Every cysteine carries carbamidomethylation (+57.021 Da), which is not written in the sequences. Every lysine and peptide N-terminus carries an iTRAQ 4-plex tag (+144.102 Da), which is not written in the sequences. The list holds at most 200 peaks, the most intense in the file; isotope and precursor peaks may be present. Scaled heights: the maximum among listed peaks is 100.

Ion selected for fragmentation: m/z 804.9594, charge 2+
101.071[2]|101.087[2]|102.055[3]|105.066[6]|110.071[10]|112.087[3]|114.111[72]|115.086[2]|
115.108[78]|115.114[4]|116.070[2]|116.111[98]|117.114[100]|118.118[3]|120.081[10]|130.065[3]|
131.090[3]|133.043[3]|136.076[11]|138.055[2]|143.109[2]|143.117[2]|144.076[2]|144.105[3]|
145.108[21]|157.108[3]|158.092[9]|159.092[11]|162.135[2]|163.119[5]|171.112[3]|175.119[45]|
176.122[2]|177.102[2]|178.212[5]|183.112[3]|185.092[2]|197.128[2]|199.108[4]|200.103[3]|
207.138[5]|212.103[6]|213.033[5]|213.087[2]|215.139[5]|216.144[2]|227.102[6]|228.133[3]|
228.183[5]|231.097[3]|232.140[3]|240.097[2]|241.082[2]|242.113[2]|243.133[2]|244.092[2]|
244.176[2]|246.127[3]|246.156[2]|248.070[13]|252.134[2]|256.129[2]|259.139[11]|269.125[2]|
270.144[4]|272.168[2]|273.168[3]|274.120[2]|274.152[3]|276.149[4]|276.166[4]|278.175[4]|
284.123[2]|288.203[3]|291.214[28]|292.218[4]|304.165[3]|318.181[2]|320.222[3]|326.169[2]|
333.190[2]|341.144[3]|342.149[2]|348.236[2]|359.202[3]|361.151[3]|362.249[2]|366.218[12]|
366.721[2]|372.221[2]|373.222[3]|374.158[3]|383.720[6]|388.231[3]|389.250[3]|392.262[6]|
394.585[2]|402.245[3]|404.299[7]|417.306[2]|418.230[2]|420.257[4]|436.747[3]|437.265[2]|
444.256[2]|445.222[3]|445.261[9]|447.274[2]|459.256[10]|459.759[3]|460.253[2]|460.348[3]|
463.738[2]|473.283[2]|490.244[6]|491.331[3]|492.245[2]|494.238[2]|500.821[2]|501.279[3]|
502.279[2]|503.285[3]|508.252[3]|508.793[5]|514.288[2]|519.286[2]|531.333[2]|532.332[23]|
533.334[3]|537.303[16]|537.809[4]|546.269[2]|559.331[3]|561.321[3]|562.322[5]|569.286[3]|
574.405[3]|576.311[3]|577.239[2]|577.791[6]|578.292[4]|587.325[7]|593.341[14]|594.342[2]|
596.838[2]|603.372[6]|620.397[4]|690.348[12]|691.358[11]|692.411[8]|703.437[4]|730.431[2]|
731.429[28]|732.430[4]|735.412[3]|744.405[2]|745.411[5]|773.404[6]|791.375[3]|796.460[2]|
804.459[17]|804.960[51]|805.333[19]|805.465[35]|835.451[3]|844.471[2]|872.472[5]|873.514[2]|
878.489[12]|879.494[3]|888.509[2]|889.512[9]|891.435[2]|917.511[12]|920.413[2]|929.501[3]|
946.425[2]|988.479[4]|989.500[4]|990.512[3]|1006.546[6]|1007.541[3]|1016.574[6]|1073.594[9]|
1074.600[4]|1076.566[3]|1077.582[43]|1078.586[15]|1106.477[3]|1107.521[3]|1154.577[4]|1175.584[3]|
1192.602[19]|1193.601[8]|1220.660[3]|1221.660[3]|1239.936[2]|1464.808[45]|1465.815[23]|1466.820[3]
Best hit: KDAQWVGFITR
ID confidence: 99%
Modifications: only the fixed ones; Chemical formula: C69[13C]6H117N19[15N]2O18; Precursor mass error: +0.9 ppm; Explained intensity: 60%; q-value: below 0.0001; Observed mass: 1607.904 Da; Residues the ladder does not order: none
Matched peaks: y(1) 175.119; y(2) 276.166; y(3) 389.250; y(5) 593.341; y(6) 692.411; y(7) 878.489; y(8) 1006.546; y(9) 1077.582; y(10) 1192.602; b(1) 417.306; b(2) 532.332; b(3) 603.372; b(4) 731.429; b(5) 917.511; b(5)(2+) 459.256; b(6) 1016.574; b(6)(2+) 508.793; b(7) 1073.594; b(7)(2+) 537.303; b(8) 1220.660; y(1)-18 157.108; y(1)-17 158.092; y(2)-17 259.139; y(3)-17 372.221; y(4)-17 519.286; y(5)-17 576.311; y(10)-17 1175.584; a(4) 703.437; a(5) 889.512; prec(2+) 804.960; IT-18 internal 197.128; AQ internal 200.103; IT internal 215.139; VGF internal 304.165; GFI internal 318.181; WVGF internal 490.244; Imm-Q 101.071; Imm-R-17 112.087; Imm-F 120.081; Imm-W 159.092; tag ion 145.108; reporter ion 114.111; reporter ion 115.108; reporter ion 115.114; reporter ion 116.111; reporter ion 117.114; reporter ion 13C 118.118; y(1) 13C 176.122; b(5)(2+) 13C 459.759; b(2) 13C 533.334; b(7)(2+) 13C 537.809; y(5) 13C 594.342; b(4) 13C 732.430; prec(2+) 13C 805.465; y(7) 13C 879.494; y(8) 13C 1007.541; b(7) 13C 1074.600; y(9) 13C 1078.586; y(10) 13C 1193.601; b(8) 13C 1221.660

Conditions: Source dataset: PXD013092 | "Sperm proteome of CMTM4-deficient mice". The sample was prepared from Mus musculus. The sample was digested using trypsin. Acquired on Q Exactive.